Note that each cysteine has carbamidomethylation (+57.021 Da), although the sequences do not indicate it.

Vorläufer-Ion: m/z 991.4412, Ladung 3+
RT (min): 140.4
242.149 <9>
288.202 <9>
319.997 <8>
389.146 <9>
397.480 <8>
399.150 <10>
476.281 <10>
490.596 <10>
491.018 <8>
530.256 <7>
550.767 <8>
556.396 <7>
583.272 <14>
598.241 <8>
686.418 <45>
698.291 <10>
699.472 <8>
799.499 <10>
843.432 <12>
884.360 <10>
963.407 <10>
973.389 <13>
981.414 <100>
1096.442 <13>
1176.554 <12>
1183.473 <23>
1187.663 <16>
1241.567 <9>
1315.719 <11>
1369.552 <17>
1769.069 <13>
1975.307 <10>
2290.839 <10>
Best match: FKEPPAFGPMCDLLWSDPGEDYGSEK, probability 90%
Modified residues: only the fixed ones; Precursor mass error: -0.9 ppm; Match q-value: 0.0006; Observed mass: 2971.302 Da; Residues the ladder does not order: F1-L14, G19-E20, Y22-K26
Fragment annotation:
389.146  internal-CDL
399.150  internal-DPGE
583.272  y5+
698.291  y6+
884.360  y8+
963.407  y9-H2O+
981.414  y9+
1096.442  y10+
1183.473  y11+
1369.552  y12+

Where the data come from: Sample from Sparus aurata. Conditions of this sample: material: liver; trial: net handling; time: 45 days. Cleavage enzyme: trypsin. MS used: Q Exactive.